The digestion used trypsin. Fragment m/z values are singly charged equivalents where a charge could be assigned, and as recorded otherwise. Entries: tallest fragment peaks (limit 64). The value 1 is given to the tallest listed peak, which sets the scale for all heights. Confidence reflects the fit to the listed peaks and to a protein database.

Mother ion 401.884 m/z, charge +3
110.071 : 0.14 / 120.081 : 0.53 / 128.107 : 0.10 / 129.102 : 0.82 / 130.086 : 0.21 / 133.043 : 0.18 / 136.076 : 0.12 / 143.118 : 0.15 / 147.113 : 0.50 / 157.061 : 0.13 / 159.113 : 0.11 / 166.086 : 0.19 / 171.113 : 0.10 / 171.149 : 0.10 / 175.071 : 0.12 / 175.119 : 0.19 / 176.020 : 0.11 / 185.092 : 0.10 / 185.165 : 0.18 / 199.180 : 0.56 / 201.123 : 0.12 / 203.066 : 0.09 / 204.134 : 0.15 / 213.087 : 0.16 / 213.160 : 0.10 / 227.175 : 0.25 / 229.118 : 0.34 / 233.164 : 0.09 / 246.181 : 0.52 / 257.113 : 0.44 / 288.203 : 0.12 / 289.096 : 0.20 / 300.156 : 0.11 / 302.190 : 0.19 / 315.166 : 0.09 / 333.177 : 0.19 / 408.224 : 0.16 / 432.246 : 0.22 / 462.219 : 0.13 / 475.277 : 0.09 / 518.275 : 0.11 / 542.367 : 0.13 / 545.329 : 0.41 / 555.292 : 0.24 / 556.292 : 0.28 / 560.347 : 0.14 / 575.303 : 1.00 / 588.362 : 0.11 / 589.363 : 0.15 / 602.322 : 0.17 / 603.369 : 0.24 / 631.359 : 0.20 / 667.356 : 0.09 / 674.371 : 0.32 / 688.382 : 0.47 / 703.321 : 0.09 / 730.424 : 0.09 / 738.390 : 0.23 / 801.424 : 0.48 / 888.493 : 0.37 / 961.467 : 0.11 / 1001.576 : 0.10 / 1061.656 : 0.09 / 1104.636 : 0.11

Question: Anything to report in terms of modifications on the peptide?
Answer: No, nothing to report.

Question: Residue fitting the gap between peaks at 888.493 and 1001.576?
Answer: It works out to 113.083, which fits leucine or isoleucine (L/I) (residue mass 113.084).

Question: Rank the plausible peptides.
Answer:
1) SDISAKPNPFK, near certain, 98%

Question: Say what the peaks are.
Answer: imm F 120.081 | y(1)-H2O 129.102 | y(1)-NH3 130.086 | y(1) 147.113 | a(2) 175.071 | b(2) 203.066 | precursor^2+ 602.322 | y(6) 730.424 | y(8) 888.493 | y(9) 1001.576

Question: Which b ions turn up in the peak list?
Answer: b2.

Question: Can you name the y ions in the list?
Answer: y1, y6, y8 and y9.

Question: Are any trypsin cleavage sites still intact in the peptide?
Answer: Zero missed sites.